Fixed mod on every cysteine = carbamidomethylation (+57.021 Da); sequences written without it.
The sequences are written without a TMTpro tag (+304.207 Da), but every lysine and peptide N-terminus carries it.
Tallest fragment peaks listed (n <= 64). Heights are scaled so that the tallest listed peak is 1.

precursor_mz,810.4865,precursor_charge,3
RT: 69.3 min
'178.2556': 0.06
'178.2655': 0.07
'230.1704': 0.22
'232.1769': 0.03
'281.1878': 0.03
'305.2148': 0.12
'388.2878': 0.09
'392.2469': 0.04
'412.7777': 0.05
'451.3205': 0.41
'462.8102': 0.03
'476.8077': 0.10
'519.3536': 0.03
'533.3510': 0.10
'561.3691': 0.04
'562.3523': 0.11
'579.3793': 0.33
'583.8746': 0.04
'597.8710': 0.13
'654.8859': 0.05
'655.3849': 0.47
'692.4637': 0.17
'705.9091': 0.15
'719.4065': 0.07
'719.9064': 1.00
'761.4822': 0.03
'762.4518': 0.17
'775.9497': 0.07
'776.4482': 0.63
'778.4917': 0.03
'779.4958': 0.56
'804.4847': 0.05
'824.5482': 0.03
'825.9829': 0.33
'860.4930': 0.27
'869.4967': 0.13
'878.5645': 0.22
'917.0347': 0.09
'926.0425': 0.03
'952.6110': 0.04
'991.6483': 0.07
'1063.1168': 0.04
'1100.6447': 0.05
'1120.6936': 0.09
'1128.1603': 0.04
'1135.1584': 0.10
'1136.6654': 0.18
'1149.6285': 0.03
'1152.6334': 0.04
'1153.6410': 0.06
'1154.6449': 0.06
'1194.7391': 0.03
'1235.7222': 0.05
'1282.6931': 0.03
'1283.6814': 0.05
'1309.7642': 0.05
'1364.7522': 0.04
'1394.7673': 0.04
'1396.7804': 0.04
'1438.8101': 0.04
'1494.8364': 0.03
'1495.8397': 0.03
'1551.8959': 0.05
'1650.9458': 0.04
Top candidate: SKQLEDELVSLQK
Confidence: secure
Calculated monoisotopic mass: 2428.4359 Da
Bond coverage: 12 of 12
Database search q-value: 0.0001
Protein: Tropomyosin alpha-1 chain (Tpm1, P58771)
Protein positions: 36-48
Species: Mus musculus
Neutral mass: 2428.438 Da
Labelled peaks:
451.3205,y1
579.3793,y2
692.4637,y3
779.4958,y4
878.5645,y5
991.6483,y6
1120.6936,y7
1235.7222,y8
1364.7522,y9
392.2469,b1
824.5482,b2
412.7777,b2++
952.6110,b3
476.8077,b3++
533.3510,b4++
1194.7391,b5
597.8710,b5++
1309.7642,b6
655.3849,b6++
1438.8101,b7
719.9064,b7++
1551.8959,b8
776.4482,b8++
1650.9458,b9
825.9829,b9++
869.4967,b10++
926.0425,b11++
561.3691,y2-H2O
562.3523,y2-NH3
761.4822,y4-H2O
860.4930,b10-H2O++
917.0347,b11-H2O++
804.4847,p-H2O+++
305.2148,intact tag

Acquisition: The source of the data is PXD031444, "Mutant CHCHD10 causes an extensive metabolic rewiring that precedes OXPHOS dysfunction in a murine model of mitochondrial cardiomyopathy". The sample originates from Mus musculus. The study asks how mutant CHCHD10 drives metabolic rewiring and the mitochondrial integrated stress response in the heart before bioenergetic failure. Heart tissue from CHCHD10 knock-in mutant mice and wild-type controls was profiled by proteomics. Experimental condition: material: heart. For digestion, trypsin was used. Spectra from Orbitrap Fusion Lumos, fragmentation method HCD.